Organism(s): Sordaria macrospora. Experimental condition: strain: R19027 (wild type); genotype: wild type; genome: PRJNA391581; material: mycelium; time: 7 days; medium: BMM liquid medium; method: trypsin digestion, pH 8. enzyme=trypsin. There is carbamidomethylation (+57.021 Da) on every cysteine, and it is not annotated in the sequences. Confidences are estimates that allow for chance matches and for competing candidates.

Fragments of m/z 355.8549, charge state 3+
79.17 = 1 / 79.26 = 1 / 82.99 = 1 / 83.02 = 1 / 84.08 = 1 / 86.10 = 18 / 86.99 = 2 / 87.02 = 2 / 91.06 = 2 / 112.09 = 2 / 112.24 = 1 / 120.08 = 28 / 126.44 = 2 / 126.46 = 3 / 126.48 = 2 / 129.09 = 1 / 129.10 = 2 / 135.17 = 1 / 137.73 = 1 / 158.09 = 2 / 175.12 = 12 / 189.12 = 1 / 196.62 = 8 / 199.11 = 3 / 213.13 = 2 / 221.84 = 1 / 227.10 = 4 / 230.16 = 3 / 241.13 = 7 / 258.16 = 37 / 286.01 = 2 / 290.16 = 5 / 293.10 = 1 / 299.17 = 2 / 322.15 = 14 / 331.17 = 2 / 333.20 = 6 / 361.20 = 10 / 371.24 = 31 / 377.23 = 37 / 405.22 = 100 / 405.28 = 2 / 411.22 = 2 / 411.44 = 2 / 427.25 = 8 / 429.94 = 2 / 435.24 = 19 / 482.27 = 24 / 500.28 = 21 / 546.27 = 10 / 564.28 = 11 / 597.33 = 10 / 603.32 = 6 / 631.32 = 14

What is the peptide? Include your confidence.
RTFPEIM[+15.9949]R
Probability correct: 99%
Alternatives: none

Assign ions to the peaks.
- 405.22: b3
- 377.23: a3
- 258.16: b2
- 371.24: y3-CH4SO
- 120.08: immonium F
- 500.28: y4-CH4SO
- 435.24: y3
- 86.10: immonium L/I
- 631.32: b5
- 322.15: y2
- 175.12: y1
- 564.28: y4
- 546.27: y4-H2O
- 597.33: y5-CH4SO
- 241.13: b2-NH3
- 603.32: a5
- 227.10: int PE
- 199.11: int PE-CO
- 230.16: a2
- 299.17: y5-CH4SO++
- 331.17: y5++
- 112.09: immonium R-NH3
- 158.09: y1-NH3

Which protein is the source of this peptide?
HECT-type E3 ubiquitin transferase (SMACR_06263, A0A8S8ZDN5), residues 2473 to 2480.

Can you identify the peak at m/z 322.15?
At m/z 322.15: y2, corresponding to the last 2 residues (MR), charge 1+.